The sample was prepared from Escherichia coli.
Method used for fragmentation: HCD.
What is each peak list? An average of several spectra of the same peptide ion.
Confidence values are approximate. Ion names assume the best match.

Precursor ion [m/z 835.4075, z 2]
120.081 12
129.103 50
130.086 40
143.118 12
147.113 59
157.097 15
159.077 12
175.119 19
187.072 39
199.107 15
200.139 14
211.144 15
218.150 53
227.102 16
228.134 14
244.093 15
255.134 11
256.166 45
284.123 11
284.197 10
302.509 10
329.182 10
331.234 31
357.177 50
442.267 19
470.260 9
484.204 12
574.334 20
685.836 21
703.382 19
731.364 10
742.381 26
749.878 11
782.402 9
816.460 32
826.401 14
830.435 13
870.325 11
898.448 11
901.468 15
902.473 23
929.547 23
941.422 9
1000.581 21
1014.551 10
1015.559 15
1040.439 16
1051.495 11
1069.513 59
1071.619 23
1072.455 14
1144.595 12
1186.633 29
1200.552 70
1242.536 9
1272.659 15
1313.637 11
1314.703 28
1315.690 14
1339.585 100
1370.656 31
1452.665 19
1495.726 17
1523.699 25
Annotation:
- 129.10: y1-H2O
- 130.09: y1-NH3
- 147.11: y1
- 159.08: a2
- 187.07: b2
- 200.14: y2-H2O
- 218.15: y2
- 228.13: int. LN
- 284.20: int. LGI
- 329.18: a4
- 331.23: y3
- 357.18: b4
- 442.27: a5
- 470.26: b5
- 685.84: y13++
- 742.38: y14++
- 826.40: prec-H2O++
- 1051.50: y10-H2O
- 1069.51: y10
- 1200.55: y11
- 1313.64: y12
- 1339.59: b13
- 1370.66: y13
- 1452.67: b14
- 1495.73: a15
- 1523.70: b15
Best candidate: GELGIMGTELNSDLAK, carrying a sodium ion in place of a proton (+21.982 Da) at an undetermined site
Chance of being right: 99%